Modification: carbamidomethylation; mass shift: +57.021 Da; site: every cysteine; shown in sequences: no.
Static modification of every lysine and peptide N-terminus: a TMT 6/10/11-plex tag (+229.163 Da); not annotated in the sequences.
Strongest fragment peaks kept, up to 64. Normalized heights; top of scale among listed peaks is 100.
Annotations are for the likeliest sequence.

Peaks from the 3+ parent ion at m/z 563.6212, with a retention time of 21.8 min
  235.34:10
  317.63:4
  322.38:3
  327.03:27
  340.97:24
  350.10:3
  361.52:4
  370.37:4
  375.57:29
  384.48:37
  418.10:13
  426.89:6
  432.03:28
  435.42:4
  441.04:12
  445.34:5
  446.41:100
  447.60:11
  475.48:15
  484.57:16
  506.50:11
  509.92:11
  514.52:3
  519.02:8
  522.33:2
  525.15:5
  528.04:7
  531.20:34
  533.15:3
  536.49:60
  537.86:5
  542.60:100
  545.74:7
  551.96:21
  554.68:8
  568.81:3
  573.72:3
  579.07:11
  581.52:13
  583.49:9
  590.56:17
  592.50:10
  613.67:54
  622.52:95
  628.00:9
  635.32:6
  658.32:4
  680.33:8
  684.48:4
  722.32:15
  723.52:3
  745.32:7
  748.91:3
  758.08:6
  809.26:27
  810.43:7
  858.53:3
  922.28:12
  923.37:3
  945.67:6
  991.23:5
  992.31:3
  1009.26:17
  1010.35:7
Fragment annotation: 635.32 [y5], 722.32 [y6], 361.52 [y6²⁺], 809.26 [y7], 922.28 [y8], 1009.26 [y9], 573.72 [y10²⁺], 622.52 [y11²⁺], 446.41 [b2], 680.33 [b4], 340.97 [b4²⁺], 384.48 [b5²⁺], 441.04 [b6²⁺], 484.57 [b7²⁺], 592.50 [b9²⁺], 628.00 [b10²⁺], 684.48 [b11²⁺], 758.08 [b12²⁺], 525.15 [b3-H2O], 475.48 [b7-H2O²⁺], 583.49 [b9-H2O²⁺], 418.10 [a2 or y3-NH3], 447.60 [b2 M+1], 723.52 [y6 M+1], 810.43 [y7 M+1], 923.37 [y8 M+1], 1010.35 [y9 M+1]
Peptide call: SEPHSLSSEALM[+15.9949]R [99%]
Formula: C67[13C]4H118N19[15N]O25S; Precursor error: +0.9 ppm; Cleavages seen: 11 of 12; Species: Homo sapiens

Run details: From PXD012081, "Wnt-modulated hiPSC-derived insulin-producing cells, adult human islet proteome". The biological material was derived from Homo sapiens. The study tests whether modulating Wnt signalling (WNT3A, WNT4, WNT5A, WNT5B, WNT5A plus WNT5B, or the tankyrase inhibitor G007-LK) helps hiPSC-derived stage 7 insulin-producing cells mature toward adult human islets. Cells from three hiPSC lines at stages S6, S7 day 7, S7 day 14 and Wnt-modulated S7 cells, together with pooled adult human islets, were compared by TMT 11-plex global proteomics. Each LC-MS run is one basic-pH fraction of a multiplexed pool, so each run holds all conditions. The sample: run type: fraction series; material: hiPSC-derived pancreatic endocrine cells and adult pancreatic islets (mixed in TMT pool); extract: basic pH reversed-phase peptide fraction. Protein digestion was performed with trypsin. Instrument: Orbitrap Fusion (fragmentation by CID). Low-resolution MS/MS; allow 0.5 m/z on fragment masses.